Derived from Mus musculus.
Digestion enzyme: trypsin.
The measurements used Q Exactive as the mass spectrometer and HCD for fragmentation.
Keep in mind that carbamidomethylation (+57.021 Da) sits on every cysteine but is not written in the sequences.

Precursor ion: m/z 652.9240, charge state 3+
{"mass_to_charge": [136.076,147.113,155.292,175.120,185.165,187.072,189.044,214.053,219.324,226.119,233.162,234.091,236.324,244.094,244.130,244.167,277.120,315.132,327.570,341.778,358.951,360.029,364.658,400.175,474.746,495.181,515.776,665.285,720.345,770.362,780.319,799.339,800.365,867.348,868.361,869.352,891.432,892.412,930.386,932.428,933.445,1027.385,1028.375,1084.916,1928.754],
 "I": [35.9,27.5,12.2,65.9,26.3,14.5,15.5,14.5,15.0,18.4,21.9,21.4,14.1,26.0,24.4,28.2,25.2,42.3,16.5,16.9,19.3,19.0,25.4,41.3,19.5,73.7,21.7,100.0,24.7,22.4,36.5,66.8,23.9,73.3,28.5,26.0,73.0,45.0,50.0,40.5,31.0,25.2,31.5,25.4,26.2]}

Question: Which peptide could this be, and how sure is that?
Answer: CTLTHDAMCSDGLCCR (prob. 0.99)

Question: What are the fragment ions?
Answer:
- y1, 175.120
- a2, 234.091
- b6(2+), 364.658
- b7(2+), 400.175
- y3, 495.181
- y5, 665.285
- y6, 780.319
- b7, 799.339
- y7, 867.348
- b8, 930.386
- y8, 1027.385